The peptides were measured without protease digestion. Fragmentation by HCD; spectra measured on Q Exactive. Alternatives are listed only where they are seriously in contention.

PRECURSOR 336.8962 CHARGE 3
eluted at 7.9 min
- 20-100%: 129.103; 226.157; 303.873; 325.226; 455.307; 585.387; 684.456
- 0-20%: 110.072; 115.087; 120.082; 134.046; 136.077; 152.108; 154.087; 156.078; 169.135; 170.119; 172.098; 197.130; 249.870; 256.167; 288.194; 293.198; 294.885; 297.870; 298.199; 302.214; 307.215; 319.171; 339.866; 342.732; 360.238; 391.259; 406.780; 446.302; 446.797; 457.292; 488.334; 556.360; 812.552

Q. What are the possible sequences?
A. VPKVPKGRK
Confidence: 99%

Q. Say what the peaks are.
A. 360.238 = y3 +GRK | 488.334 = y4 +K | 585.387 = y5 +P | 293.198 = y5²⁺ | 684.456 = y6 +V | 342.732 = y6²⁺ | 812.552 = y7 +K | 406.780 = y7²⁺ | 455.307 = y8²⁺ +P | 303.873 = y8³⁺ | 197.130 = b2 +VP | 325.226 = b3 +K | 129.103 = y1-H2O | 446.797 = y8-NH3²⁺ | 307.215 = b3-H2O | 169.135 = a2 | 226.157 = int PK